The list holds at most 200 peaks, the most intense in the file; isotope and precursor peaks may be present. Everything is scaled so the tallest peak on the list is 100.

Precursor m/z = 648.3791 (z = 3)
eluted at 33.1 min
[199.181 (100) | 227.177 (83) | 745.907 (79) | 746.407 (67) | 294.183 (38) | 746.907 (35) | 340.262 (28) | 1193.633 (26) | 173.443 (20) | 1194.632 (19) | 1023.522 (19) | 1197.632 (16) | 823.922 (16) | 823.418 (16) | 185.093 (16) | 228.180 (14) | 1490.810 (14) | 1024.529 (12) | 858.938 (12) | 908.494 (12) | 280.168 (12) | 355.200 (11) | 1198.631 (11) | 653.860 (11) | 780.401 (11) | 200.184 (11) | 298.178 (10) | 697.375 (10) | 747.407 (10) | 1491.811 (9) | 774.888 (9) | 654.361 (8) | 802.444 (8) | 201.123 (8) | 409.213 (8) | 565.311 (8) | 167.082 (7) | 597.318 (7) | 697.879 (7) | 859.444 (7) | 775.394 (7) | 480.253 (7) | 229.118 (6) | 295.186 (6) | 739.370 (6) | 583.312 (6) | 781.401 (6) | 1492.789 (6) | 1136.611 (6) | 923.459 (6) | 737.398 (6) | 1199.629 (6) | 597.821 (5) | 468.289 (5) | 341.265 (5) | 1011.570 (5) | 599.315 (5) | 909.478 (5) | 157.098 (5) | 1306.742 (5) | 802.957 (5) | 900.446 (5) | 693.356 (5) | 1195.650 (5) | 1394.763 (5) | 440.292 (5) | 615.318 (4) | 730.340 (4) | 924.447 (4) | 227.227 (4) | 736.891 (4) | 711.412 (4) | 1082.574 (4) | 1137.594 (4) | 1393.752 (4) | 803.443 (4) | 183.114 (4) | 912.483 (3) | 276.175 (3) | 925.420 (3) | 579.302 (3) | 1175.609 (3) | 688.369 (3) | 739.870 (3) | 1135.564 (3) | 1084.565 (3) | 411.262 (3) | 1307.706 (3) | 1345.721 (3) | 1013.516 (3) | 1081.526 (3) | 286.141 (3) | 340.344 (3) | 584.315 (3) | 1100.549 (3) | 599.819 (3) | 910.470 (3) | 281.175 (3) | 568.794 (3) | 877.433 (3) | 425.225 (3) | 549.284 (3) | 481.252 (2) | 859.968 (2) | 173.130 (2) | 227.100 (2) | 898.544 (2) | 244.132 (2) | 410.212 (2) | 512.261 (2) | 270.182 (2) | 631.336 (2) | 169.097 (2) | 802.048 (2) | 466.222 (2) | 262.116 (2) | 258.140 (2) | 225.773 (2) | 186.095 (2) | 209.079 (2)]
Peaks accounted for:
| m/z | ion |
|---|---|
| 199.181 | a_2+ |
| 227.177 | b_2+ |
| 745.907 | y_14++ |
| 746.407 | y_14++ 13C |
| 294.183 | y_2+ |
| 746.907 | y_14++ 13C2 |
| 340.262 | b_3+ |
| 1193.633 | y_11+ |
| 1194.632 | y_11+ 13C |
| 1023.522 | y_9+ |
| 185.093 | int(PS) |
| 228.180 | b_2+ 13C |
| 1490.810 | y_14+ |
| 1024.529 | y_9+ 13C |
| 908.494 | y_8+ |
| 280.168 | int(IPS-H2O) |
| 355.200 | int(PSIG) |
| 653.860 | y_12++ |
| 780.401 | y_7+ |
| 200.184 | a_2+ 13C |
| 298.178 | int(IPS) |
| 697.375 | y_13++ |
| 747.407 | y_14++ 13C3 |
| 1491.811 | y_14+ 13C |
| 654.361 | y_12++ 13C |
| 802.444 | y_15++ |
| 201.123 | int(SI) |
| 409.213 | y_3+ |
| 167.082 | int(PS-H2O) |
| 597.318 | y_11++ |
| 697.879 | y_13++ 13C |
| 480.253 | y_4+ |
| 295.186 | y_2+ 13C |
| 583.312 | int(PSIGID) |
| 781.401 | y_7+ 13C |
| 1136.611 | y_10+ |
| 737.398 | y_14-NH3++ |
| 597.821 | y_11++ 13C |
| 468.289 | int(PSIGI) |
| 341.265 | b_3+ 13C |
| 157.098 | int(PS-CO) |
| 693.356 | y_6+ |
| 1394.763 | y_13+ 13C |
| 736.891 | y_14-H2O++ |
| 1393.752 | y_13+ |
| 183.114 | int(SI-H2O) |
| 276.175 | y_2-H2O+ |
| 1175.609 | y_11-H2O+ |
| 688.369 | y_13-H2O++ |
| 411.262 | int(LIPS) |
| 286.141 | int(GID) |
| 584.315 | int(PSIGID) 13C |
| 281.175 | int(IPS-H2O) 13C |
| 568.794 | y_10++ |
| 481.252 | y_4+ 13C |
| 173.130 | int(SI-CO) |
| 244.132 | int(DK) |
| 410.212 | y_3+ 13C |
| 512.261 | y_9++ |
| 186.095 | int(PS) 13C |
Candidate: IILIPSIGIDKSNVADFK
Estimated confidence: 0.99
Lower-ranked matches: none
Monoisotopic mass: 1942.1139 Da
Precursor mass error: +0.8 ppm
Cleavages seen: 14 of 17
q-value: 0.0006
Source protein: D-galactose/methyl-galactoside binding periplasmic protein MglB (mglB, D5RD12)
Residues: 324-341
Taxon: Fusobacterium nucleatum
Observed mass: 1942.115 Da

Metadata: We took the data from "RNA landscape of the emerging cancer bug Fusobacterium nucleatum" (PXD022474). The sample analysed here came from Fusobacterium nucleatum subsp. nucleatum ATCC 23726. Recorded for this sample: strain: ATCC 23726. Protein cleavage by trypsin. How were the spectra acquired? On Orbitrap Fusion, using HCD.